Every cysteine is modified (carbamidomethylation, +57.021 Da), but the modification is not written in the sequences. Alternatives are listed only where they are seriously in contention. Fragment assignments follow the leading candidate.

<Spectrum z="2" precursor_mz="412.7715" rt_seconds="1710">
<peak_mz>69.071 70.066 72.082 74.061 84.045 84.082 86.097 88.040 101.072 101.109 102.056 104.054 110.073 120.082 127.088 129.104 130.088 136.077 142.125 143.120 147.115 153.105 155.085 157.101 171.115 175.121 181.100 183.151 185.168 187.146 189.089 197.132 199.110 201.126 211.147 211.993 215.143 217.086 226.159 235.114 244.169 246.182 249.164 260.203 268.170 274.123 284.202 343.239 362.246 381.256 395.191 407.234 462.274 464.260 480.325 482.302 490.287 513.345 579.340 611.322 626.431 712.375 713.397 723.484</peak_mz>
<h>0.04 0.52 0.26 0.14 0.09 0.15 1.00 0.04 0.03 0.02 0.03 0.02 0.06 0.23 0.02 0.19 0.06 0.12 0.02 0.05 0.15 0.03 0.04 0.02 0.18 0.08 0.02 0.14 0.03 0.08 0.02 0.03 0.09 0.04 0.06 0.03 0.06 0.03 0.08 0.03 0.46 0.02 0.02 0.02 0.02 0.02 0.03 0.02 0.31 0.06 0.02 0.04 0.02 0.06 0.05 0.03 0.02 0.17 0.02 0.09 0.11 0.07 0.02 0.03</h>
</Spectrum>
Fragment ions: 147.115 -> y1, 244.169 -> y2, 343.239 -> y3, 513.345 -> y5, 626.431 -> y6, 723.484 -> y7, 362.246 -> y7^2, 199.110 -> b2, 482.302 -> b5, 129.104 -> y1-18, 130.088 -> y1-17, 226.159 -> y2-18, 181.100 -> b2-18, 74.061 -> a1, 171.115 -> a2, 284.202 -> a3, 183.151 -> internal-PI-28, 197.132 -> internal-VP, 211.147 -> internal-PI, 268.170 -> internal-PIG, 381.256 -> internal-PIGL, 480.325 -> internal-PIGLV, 70.066 -> Imm-P, 72.082 -> Imm-V, 84.082 -> Imm-K-17, 86.097 -> Imm-L/I, 101.109 -> Imm-K
Shortlist:
1. TPIGLVPK [0.99]
Mods: none
Formula: C39H69N9O10
Calculated monoisotopic mass: 823.5167 Da
Mass error: +14.2 ppm
Cleavages seen: 6 of 7

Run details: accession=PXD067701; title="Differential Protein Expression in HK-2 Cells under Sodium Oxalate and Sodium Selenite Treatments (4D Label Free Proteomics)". The analysed material came from Homo sapiens. The sample: strain: HK-2; material: cells. Digestion: trypsin. Instrument: Q Exactive; fragmentation: HCD.